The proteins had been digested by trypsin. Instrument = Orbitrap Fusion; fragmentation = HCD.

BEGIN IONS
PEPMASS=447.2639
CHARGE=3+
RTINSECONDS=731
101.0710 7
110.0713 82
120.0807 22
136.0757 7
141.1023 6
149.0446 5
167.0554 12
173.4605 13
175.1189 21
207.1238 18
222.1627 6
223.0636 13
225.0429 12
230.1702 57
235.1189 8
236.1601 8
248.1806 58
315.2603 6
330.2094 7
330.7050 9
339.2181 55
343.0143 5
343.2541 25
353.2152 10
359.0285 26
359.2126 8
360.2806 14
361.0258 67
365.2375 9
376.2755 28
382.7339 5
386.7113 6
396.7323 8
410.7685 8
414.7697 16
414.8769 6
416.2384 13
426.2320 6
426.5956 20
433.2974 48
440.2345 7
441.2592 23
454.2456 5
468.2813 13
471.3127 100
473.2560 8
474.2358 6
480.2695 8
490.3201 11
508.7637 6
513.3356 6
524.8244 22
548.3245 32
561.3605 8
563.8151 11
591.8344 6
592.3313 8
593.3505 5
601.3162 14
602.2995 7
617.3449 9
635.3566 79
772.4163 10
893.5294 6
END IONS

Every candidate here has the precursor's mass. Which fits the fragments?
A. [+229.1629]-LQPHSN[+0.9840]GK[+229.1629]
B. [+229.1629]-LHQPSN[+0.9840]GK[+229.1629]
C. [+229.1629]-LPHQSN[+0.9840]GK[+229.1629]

Option A, [+229.1629]-LQPHSN[+0.9840]GK[+229.1629]. Match counts for b and y ions: 11 for A, 8 for B and 8 for C.

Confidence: 99%
Matched peaks:
471.3127	b2
110.0713	H immonium
635.3566	y4
230.1702	whole tag
433.2974	y2
548.3245	y3
376.2755	y1
343.2541	b1
441.2592	precursor-H2O 3+
207.1238	int PH-CO
353.2152	b4 2+
772.4163	y5
617.3449	y4-H2O
396.7323	b5 2+
235.1189	int PH
101.0710	Q immonium
315.2603	a1
426.2320	y6-H2O 2+
386.7113	y5 2+
454.2456	b6 2+